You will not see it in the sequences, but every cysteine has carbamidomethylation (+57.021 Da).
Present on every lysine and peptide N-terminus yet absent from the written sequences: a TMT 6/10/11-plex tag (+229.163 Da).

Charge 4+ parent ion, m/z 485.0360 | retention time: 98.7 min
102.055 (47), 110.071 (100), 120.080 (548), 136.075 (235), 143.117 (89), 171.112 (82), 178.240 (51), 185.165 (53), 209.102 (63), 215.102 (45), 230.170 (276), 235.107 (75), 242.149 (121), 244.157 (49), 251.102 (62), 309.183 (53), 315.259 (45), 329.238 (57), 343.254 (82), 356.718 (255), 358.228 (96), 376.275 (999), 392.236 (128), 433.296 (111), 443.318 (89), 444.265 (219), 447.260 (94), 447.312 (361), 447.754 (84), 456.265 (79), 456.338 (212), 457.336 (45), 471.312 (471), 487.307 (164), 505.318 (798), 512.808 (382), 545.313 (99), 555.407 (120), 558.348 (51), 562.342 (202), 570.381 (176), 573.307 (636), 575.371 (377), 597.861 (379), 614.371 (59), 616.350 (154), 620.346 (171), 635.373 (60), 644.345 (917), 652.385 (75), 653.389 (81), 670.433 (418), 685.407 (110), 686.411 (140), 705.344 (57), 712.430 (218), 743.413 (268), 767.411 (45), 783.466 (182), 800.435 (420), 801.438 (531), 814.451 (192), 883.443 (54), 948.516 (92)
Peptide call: VDEAVAVLQAHQAK (prob. 0.99)
Calculated monoisotopic mass: 1936.1148 Da; Precursor mass error: +0.1 ppm; Explained intensity: 54%; Backbone bonds with an ion: 13 of 13; Precursor neutral mass: 1936.115 Da
Fragment assignments: 102.055 immonium E; 110.071 immonium H; 143.117 AV-CO internal; 171.112 AV internal; 209.102 AH internal; 230.170 tag ion; 242.149 LQ internal; 329.238 b1+; 356.718 y4++; 376.275 y1+; 392.236 y5++; 444.265 b2+; 447.312 y2+; 447.754 y6-NH3++; 456.265 y6++; 512.808 y7++; 545.313 a3+; 558.348 y3-NH3+; 562.342 y8++; 573.307 b3+; 575.371 y3+; 597.861 y9++; 616.350 a4+; 644.345 b4+; 712.430 y4+; 743.413 b5+; 783.466 y5+; 814.451 b6+
Apparently also in the isolation window: AGLVDDFEK (3+, m/z 484.61): 358.228 b2+; 471.312 b3+; 505.318 y2+; 570.381 b4+; 652.385 y3+; 685.407 b5+; 767.411 y4+; 800.435 b6+

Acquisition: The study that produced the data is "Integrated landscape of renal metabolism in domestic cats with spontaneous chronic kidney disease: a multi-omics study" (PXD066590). The sample originates from Felis catus. Sample conditions: material: kidney medulla. Proteins were subjected to digestion with trypsin. Instrument for these spectra: Orbitrap Fusion Lumos.